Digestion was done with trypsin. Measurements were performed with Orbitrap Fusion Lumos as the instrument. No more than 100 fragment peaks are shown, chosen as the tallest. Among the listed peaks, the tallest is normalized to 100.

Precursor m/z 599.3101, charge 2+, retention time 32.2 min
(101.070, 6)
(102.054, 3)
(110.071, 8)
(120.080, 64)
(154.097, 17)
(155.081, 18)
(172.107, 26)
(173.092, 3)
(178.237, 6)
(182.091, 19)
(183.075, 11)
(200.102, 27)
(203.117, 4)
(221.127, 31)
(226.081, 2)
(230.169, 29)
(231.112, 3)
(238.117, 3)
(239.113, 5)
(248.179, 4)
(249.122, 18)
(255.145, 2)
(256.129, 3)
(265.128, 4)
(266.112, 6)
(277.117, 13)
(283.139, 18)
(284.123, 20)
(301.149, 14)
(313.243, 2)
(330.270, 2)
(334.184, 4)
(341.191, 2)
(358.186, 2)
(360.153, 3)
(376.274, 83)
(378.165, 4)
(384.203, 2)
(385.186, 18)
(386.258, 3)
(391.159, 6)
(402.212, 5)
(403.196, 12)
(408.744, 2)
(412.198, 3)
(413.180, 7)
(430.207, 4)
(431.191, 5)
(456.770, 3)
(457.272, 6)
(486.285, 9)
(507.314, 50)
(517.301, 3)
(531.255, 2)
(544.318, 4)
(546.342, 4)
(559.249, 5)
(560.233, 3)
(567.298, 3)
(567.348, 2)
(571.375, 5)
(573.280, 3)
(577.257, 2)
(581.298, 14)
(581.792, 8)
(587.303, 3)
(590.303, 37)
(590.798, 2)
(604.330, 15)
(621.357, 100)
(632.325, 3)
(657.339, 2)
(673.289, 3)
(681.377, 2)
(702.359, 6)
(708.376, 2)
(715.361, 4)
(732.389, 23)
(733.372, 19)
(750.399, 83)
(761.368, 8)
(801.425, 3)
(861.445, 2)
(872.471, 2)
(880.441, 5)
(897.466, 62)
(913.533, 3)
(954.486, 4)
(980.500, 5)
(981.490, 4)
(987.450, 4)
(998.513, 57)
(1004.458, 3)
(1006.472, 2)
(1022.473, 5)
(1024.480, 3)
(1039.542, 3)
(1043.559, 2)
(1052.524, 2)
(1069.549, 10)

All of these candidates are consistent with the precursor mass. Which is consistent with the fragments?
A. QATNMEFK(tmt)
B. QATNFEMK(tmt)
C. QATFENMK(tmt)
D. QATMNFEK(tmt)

C

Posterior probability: 0.99
Fragment assignments:
101.070: a1
102.054: imm. E
120.080: imm. F
155.081: internal-AT-H2O
172.107: a2
173.092: internal-AT
182.091: b2-H2O
183.075: b2-NH3
200.102: b2
221.127: internal-TF-CO
230.169: intact tag
231.112: internal-TF-H2O
249.122: internal-TF
277.117: internal-FE
283.139: b3-H2O
284.123: b3-NH3
301.149: b3
360.153: internal-TFE-H2O
376.274: y1
378.165: internal-TFE
391.159: internal-FEN
430.207: b4-H2O
431.191: b4-NH3
507.314: y2
559.249: b5-H2O
560.233: b5-NH3
577.257: b5
590.303: parent-H2O++
590.798: parent-NH3++
604.330: y3-NH3
621.357: y3
673.289: b6-H2O
732.389: y4-H2O
733.372: y4-NH3
750.399: y4
880.441: y5-NH3
897.466: y5
980.500: y6-H2O
981.490: y6-NH3
998.513: y6
1052.524: y7-NH3
1069.549: y7